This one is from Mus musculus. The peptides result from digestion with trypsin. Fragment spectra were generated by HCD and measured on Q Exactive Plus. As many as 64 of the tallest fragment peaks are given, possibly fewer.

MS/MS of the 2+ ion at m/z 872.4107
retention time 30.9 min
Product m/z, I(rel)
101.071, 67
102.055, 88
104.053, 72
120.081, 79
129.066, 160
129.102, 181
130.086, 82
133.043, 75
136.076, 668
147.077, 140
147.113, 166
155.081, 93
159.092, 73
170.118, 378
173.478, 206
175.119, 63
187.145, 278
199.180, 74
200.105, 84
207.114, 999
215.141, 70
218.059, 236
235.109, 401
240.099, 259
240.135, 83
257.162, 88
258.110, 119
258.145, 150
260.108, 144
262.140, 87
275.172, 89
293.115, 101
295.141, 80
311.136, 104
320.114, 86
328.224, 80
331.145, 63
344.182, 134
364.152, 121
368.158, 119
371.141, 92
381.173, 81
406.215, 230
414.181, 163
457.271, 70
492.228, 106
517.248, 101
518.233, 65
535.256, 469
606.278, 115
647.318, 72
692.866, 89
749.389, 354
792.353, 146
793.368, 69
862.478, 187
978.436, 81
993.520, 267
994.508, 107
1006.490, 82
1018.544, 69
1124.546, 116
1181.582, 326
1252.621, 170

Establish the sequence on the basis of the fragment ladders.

From precursor m/z 872.4107 and charge 2+, the neutral mass comes to 1742.807 Da.

Starting from water plus a proton (19.018), the y series reads from the C-terminus:
y1 147.113: +128.095 = K
y2 275.172: +128.059 = Q
y3 406.215: +131.043 = M
y4 535.256: +129.041 = E
y? 749.389: +214.133 = a gap that may be L/I + T (this step gives no order)
y? 862.478: +113.089 = L/I
y? 993.520: +131.042 = M
y? 1124.546: +131.026 = M
y? 1181.582: +57.036 = G
y? 1252.621: +71.039 = A
Delta (MH+ - last y): 491.19 = an unassigned stretch

The b series is read from the N-terminus and starts from a proton (1.007):
b2 235.109: +234.102 = a gap that may be A + Y, or F + S, or H + P (this step gives no order)
b3 364.152: +129.043 = E

Across the two ladders, b 364.152 to the complement of y 1252.621: 128.05 = Q

From these steps alone: <234.102>EQAGMML<214.133>EMQK. Mass does not tell L from I, so L stands for either.

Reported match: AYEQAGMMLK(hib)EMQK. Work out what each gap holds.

- AY: calculated 234.100, observed 234.102
- K(hib): calculated 214.132, observed 214.133
Peptide mass: 1742.804 Da (calculated).

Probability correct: 90%
Annotation:
y1 147.113
y2 275.172
y3 406.215
y4 535.256
y5 749.389
y6 862.478
y7 993.520
y8 1124.546
y9 1181.582
y10 1252.621
b2 235.109
b3 364.152
y1-18 129.102
y1-17 130.086
y2-18 257.162
y2-17 258.145
y4-18 517.248
y4-17 518.233
a2 207.114
internal-AG 129.066
internal-QA 200.105
internal-EQ-18 240.099
internal-EQ 258.110
internal-MQ 260.108
internal-YE 293.115
internal-GMM 320.114
internal-LK(hib) 328.224
internal-K(hib)E 344.182
internal-LK(hib)E 457.271
Imm-Q 101.071
Imm-E 102.055
Imm-M 104.053
Imm-Y 136.076